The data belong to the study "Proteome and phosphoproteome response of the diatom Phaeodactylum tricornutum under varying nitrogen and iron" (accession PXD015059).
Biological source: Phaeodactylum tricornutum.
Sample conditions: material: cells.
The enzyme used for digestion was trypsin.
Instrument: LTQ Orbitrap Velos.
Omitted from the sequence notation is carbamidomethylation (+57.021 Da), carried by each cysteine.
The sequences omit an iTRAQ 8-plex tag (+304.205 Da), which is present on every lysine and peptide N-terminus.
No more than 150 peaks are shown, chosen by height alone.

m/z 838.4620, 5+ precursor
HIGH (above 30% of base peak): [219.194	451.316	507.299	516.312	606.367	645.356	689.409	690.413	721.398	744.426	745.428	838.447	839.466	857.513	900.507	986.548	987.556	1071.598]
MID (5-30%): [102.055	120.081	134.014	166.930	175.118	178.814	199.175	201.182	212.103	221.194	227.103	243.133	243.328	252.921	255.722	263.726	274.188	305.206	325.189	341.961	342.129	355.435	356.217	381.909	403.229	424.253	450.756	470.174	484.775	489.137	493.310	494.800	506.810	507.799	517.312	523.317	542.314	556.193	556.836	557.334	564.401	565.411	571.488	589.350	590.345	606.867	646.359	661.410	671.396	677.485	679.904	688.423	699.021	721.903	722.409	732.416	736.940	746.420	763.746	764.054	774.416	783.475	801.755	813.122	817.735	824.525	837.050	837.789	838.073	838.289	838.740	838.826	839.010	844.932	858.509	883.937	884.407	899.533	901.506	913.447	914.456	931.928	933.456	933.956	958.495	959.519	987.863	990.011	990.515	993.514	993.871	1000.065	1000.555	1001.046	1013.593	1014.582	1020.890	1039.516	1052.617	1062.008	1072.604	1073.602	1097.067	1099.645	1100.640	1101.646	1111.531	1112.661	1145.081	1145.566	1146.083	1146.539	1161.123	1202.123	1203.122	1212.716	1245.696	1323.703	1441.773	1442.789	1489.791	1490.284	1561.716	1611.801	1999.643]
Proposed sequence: QVGVPNIVVFLNKEDQVDDEELLELVELEVR, confident
Mods: only the fixed ones
Monoisotopic mass: 4187.2827 Da
Error: -2.2 ppm
Share of listed intensity explained: 28%
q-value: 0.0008
Protein's organism: Phaeodactylum tricornutum
Stretches of unproven order: Q1-G3, P5-N6, I7-V9, F10-E20
Annotated peaks: 102.06: Imm-E, 175.12: y1, 274.19: y2, 325.19: int PNI, 356.22: int ELL, 403.23: y3, 424.25: int VPNI, 484.78: y8-H2O++, 516.31: y4, 517.31: y4 13C, 589.35: b3, 645.36: y5, 646.36: y5 13C, 671.40: y11++, 688.42: b4, 744.43: y6, 745.43: y6 13C, 857.51: y7, 858.51: y7 13C, 899.53: b6, 986.55: y8, 987.56: y8 13C, 993.51: y22+++, 1099.65: y9, 1212.72: y10, 1489.79: y22++, 1490.28: y22++ 13C